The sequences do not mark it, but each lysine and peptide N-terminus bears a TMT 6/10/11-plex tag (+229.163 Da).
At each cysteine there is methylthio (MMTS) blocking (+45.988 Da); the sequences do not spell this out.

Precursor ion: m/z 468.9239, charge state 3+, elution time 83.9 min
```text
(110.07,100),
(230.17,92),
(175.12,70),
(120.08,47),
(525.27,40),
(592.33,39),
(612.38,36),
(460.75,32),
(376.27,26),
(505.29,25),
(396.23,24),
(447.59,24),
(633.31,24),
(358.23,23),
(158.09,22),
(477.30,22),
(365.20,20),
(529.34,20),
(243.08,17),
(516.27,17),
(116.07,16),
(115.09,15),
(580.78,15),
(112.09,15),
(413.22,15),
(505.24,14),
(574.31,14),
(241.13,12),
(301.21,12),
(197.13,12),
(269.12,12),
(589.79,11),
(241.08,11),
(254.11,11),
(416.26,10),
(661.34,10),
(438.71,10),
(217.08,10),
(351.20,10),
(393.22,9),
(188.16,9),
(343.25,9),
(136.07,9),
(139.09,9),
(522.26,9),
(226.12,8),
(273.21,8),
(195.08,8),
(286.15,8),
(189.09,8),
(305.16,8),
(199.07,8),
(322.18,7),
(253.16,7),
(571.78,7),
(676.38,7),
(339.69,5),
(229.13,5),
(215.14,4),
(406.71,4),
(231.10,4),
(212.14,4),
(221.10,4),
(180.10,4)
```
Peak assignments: imm(H) at 110.07, imm(R-NH3) at 112.09, imm(F) at 120.08, y1-NH3 at 158.09, y1 at 175.12, whole tag at 230.17, a1 at 273.21, y2-NH3 at 286.15, b1 at 301.21, b2 at 358.23, b5 2+ at 365.20, y3 at 416.26, b6 2+ at 438.71, prec-CH4SO 3+ at 447.59, a3 at 477.30, b3 at 505.29, y4 at 529.34, b4-H2O at 574.31, b4 at 592.33, y5-CH4SO at 612.38, y5 at 676.38
What it could be:
1) AGFSHM(ox)LIQR [0.99]
Intensity explained: 55%
Bonds covered: 8 of 9
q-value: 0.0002
Neutral mass: 1403.750 Da
Order not fixed by the main ion series: I8-Q9

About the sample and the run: The study's record names Mus musculus and Rattus norvegicus. For digestion, trypsin was used. MS instrument: Q Exactive HF.